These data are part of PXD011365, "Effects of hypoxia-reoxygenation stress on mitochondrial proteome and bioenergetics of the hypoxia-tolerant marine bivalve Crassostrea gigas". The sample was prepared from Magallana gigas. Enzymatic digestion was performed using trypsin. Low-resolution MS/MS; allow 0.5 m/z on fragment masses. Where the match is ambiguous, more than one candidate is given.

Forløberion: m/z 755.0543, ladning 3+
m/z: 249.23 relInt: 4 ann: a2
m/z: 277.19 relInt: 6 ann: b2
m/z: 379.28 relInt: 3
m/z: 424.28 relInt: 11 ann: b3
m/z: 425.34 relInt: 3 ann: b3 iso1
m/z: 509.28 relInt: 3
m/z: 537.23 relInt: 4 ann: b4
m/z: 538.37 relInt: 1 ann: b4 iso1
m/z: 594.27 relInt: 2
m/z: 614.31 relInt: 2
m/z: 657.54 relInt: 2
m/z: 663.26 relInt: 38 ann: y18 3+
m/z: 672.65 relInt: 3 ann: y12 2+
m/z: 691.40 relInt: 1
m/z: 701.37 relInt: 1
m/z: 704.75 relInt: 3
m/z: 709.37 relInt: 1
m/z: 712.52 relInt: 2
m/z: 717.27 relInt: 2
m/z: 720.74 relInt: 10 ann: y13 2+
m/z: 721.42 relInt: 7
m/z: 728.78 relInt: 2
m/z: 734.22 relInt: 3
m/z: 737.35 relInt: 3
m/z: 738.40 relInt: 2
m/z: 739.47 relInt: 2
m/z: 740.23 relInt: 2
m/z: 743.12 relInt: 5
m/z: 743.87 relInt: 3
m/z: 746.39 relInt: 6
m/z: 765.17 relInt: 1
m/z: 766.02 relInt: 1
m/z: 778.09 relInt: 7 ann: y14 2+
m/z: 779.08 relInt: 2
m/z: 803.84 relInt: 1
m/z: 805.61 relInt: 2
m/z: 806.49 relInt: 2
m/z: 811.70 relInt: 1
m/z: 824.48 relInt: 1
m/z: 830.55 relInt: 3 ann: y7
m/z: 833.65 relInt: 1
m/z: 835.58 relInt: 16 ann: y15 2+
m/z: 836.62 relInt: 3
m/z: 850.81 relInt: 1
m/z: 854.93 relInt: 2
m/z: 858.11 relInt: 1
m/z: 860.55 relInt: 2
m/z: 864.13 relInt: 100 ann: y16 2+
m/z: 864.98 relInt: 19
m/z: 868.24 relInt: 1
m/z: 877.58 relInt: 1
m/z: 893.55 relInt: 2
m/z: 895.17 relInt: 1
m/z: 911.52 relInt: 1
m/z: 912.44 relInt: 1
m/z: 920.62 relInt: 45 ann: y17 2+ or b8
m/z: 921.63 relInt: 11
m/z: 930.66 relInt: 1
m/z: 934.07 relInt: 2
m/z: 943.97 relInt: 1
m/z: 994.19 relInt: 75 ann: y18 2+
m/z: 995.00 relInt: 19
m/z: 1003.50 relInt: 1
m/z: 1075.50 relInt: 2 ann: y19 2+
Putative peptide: LYFIGDNPSVDIVGANLYHR (probable, 90%)
Modifications: none | Backbone bonds with an ion: 9 of 19 | Observed mass: 2262.141 Da | Order not fixed by the main ion series: S9-V13, G14-R20